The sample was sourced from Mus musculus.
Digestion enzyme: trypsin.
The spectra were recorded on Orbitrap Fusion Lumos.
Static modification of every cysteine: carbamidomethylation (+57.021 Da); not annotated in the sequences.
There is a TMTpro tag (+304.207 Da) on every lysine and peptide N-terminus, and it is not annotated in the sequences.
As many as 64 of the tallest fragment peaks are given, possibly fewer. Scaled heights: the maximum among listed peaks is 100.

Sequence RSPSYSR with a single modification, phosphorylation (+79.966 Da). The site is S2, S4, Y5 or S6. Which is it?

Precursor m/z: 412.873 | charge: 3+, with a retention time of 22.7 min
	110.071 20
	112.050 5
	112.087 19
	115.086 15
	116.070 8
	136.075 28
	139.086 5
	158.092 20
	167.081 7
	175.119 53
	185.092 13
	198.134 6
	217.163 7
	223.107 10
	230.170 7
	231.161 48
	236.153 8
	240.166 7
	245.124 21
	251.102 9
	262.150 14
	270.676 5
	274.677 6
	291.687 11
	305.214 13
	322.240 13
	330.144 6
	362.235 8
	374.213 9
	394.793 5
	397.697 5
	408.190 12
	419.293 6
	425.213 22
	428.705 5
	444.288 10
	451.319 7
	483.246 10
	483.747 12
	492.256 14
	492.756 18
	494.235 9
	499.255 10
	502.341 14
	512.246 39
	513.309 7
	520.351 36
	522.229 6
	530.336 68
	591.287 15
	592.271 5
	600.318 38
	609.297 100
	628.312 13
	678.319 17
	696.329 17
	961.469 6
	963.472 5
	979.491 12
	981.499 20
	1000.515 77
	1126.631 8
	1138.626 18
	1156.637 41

The modified site is S2, giving RS(+79.97)PSYSR. What is seen for y4+ at 512.246, y5+ at 609.297 and b2+ at 628.312 fits S2 and does not fit S4. y3+ at 425.213, y4+ at 512.246 and y5+ at 609.297 can be matched with the modification on S2, but not with it on Y5. The assignment to S2 agrees with y3+ at 425.213, y4+ at 512.246 and y5+ at 609.297, while the assignment to S6 does not.

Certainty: 99%
Ions assigned: {"175.119": "y1+", "262.150": "y2+", "425.213": "y3+", "512.246": "y4+", "609.297": "y5+", "231.161": "b1++", "628.312": "b2+", "158.092": "y1-NH3+", "245.124": "y2-NH3+", "408.190": "y3-NH3+", "494.235": "y4-H2O+", "591.287": "y5-H2O+", "592.271": "y5-NH3+", "678.319": "y6-H3PO4+", "530.336": "b2-H3PO4+", "397.697": "b4-H2O++", "600.318": "a2+", "167.081": "internal PS-H2O", "185.092": "internal PS", "223.107": "internal SY-CO", "251.102": "internal SY", "112.087": "imm R-NH3", "136.075": "imm Y", "305.214": "tag ion"}